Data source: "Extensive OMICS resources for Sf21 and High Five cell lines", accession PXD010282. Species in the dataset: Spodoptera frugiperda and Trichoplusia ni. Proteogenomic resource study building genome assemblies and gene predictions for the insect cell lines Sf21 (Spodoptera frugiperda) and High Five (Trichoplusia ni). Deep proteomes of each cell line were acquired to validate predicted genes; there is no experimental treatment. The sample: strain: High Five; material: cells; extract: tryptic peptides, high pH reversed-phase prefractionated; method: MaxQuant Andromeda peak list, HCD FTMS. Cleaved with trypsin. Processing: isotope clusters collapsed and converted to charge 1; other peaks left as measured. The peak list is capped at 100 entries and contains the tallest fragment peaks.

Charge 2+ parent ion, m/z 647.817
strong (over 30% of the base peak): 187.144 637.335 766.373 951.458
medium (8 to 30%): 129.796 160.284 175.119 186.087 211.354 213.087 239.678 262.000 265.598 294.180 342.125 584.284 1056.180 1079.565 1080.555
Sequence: ETLGQESQQFK
Probability: 0.90
Next best: nothing close
Chemical formula: C55H87N15O21
Intensity explained: 45%
From protein: Gelsolin-like (LOC113509027, A0A7E5X5Y7)
Position in protein: 136-146
Organism: Trichoplusia ni
Order not shown by the fragments: E1-L3, G4-Q5, S7-Q9, F10-K11
Annotation: y8 951.46; y6 766.37; y5 637.34; internal GQ 186.09; y2 294.18; b2-H2O 213.09